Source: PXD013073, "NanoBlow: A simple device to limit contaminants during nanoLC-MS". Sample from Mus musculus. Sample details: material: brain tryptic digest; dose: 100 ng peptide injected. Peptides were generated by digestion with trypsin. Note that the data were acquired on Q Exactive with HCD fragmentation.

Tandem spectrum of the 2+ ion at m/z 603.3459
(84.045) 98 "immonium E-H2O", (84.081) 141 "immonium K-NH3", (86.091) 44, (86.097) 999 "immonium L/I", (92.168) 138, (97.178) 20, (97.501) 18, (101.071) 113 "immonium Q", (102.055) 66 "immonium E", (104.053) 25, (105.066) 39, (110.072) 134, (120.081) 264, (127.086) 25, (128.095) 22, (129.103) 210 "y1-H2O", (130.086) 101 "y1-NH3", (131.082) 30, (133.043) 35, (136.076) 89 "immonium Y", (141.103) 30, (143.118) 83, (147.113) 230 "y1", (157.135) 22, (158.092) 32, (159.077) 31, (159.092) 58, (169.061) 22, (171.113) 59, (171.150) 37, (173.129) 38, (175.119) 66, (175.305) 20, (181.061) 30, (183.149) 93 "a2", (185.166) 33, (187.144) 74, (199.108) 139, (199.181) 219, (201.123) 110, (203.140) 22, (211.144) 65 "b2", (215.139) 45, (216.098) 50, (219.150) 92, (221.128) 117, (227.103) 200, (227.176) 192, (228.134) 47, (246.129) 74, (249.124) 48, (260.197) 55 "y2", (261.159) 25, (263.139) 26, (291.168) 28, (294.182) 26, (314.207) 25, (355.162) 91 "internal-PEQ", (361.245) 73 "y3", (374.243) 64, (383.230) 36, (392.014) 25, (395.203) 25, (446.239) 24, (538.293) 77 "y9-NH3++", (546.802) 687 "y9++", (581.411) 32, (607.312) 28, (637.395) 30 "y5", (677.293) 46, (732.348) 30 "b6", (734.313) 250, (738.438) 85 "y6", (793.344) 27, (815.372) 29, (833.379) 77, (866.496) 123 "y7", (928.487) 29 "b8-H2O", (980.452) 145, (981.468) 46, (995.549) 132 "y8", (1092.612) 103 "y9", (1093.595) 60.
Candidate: IPEQTYITLK
Est. probability: 0.99
Elemental formula: C56H92N12O17; Explained intensity: 49%; Bond coverage: 9 of 9; Protein match: Centrosomal protein of 170 kDa (Cep170, Q6A065); Species: Mus musculus; Neutral mass: 1204.677 Da